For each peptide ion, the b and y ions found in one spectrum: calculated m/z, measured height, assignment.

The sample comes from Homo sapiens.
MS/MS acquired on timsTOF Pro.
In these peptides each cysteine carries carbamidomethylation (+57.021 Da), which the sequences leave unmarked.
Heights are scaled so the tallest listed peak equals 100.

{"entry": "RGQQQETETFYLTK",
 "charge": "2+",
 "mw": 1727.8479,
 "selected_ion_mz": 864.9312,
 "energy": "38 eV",
 "data": [[248.160,74.8,"y2"],[727.348,46.6,"b6"],[1058.486,84.5,"b9"],[1205.555,100.0,"b10"],[1368.618,35.0,"b11"],[1481.702,65.0,"b12"]]}

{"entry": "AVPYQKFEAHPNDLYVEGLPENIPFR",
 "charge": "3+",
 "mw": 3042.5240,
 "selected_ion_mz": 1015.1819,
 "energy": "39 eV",
 "data": [[419.240,64.0,"y3"],[532.324,24.6,"y4"],[646.367,64.9,"y5"],[805.902,82.5,"b14^2"],[872.462,66.7,"y7"],[887.433,100.0,"b15^2"],[936.968,38.6,"b16^2"],[1001.489,18.4,"b17^2"],[1042.568,54.4,"y9"],[1270.679,41.2,"y11"],[1388.690,57.9,"y23^2"]]}

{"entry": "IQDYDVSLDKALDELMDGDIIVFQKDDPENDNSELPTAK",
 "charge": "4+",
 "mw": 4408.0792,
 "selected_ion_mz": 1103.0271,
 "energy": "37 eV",
 "data": [[416.250,100.0,"y4"],[657.812,30.4,"y12^2"],[859.452,47.4,"y8"],[859.928,48.1,"b15^2"],[925.448,65.2,"b16^2"],[974.450,61.5,"y17^2"],[1023.984,62.2,"y18^2"],[1049.479,62.2,"b9"],[1080.526,45.2,"y19^2"],[1125.528,16.3,"b20^2"],[1137.068,83.0,"y20^2"],[1182.070,64.5,"b21^2"]]}

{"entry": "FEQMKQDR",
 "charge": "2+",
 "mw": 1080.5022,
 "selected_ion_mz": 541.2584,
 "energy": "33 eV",
 "data": [[277.118,25.0,"b2"],[290.146,45.2,"y2"],[405.177,58.3,"b3"],[418.204,26.8,"y3"],[546.299,85.7,"y4"],[677.340,43.5,"y5"],[792.371,26.2,"b6"],[805.398,100.0,"y6"],[934.441,42.3,"y7"]]}

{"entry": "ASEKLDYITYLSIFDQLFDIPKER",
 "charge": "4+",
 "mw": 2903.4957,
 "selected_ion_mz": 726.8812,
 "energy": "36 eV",
 "data": [[288.119,50.5,"b3"],[304.162,32.4,"y2"],[404.198,38.9,"b7^2"],[416.214,22.9,"b4"],[432.257,13.6,"y3"],[452.748,3.8,"y7^2"],[460.740,19.8,"b8^2"],[511.264,24.2,"b9^2"],[529.298,24.2,"b5"],[529.309,96.9,"y4"],[573.319,31.7,"y9^2"],[630.833,47.4,"y10^2"],[642.393,97.9,"y5"],[644.325,30.7,"b6"],[704.367,30.0,"y11^2"],[757.420,48.8,"y6"],[760.909,34.5,"y12^2"],[804.425,40.6,"y13^2"],[807.388,100.0,"b7"],[860.967,36.5,"y14^2"],[904.489,58.0,"y7"],[920.472,75.4,"b8"],[942.499,22.5,"y15^2"],[993.023,60.4,"y16^2"],[1017.573,12.6,"y8"],[1021.520,46.1,"b9"],[1145.631,13.6,"y9"],[1184.583,25.2,"b10"],[1260.658,17.1,"y10"],[1407.727,20.5,"y11"]]}

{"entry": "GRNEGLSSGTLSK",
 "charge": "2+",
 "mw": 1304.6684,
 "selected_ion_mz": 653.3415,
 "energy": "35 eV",
 "data": [[448.277,74.5,"y4"],[505.298,71.4,"y5"],[627.321,100.0,"b6"],[679.362,67.3,"y7"],[792.446,74.5,"y8"],[801.385,61.2,"b8"],[858.406,66.3,"b9"],[959.454,40.8,"b10"],[1072.538,39.8,"b11"]]}

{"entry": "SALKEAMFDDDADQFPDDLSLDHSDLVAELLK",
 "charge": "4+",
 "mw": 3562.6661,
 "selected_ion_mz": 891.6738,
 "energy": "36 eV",
 "data": [[400.255,82.6,"b4"],[562.819,92.4,"y10^2"],[600.335,65.2,"b6"],[676.875,79.3,"y12^2"],[705.298,91.3,"b13^2"],[731.376,62.0,"b7"],[769.327,89.1,"b14^2"],[878.444,59.8,"b8"],[891.960,76.1,"y16^2"],[940.486,100.0,"y17^2"],[993.471,65.2,"b9"],[1014.020,9.8,"y18^2"],[1078.050,92.4,"y19^2"],[1108.498,73.9,"b10"],[1135.563,77.2,"y20^2"],[1409.589,25.0,"b13"]]}

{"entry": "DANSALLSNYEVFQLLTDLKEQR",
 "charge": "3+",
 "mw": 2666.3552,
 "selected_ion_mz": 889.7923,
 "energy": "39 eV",
 "data": [[303.178,41.4,"y2"],[388.146,81.3,"b4"],[432.220,20.5,"y3"],[459.183,8.2,"b5"],[560.315,43.6,"y4"],[572.267,32.3,"b6"],[673.399,33.2,"y5"],[685.352,44.6,"b7"],[695.888,43.2,"y11^2"],[745.422,51.4,"y12^2"],[772.384,28.2,"b8"],[788.426,19.5,"y6"],[809.944,20.5,"y13^2"],[889.474,26.8,"y7"],[891.475,39.1,"y14^2"],[948.497,54.5,"y15^2"],[992.013,50.4,"y16^2"],[1002.558,15.5,"y8"],[1048.555,69.5,"y17^2"],[1105.097,100.0,"y18^2"],[1115.642,5.0,"y9"],[1140.615,58.6,"y19^2"],[1184.131,27.7,"y20^2"],[1241.153,4.1,"y21^2"],[1243.700,33.6,"y10"],[1390.769,5.0,"y11"],[1618.880,25.0,"y13"]]}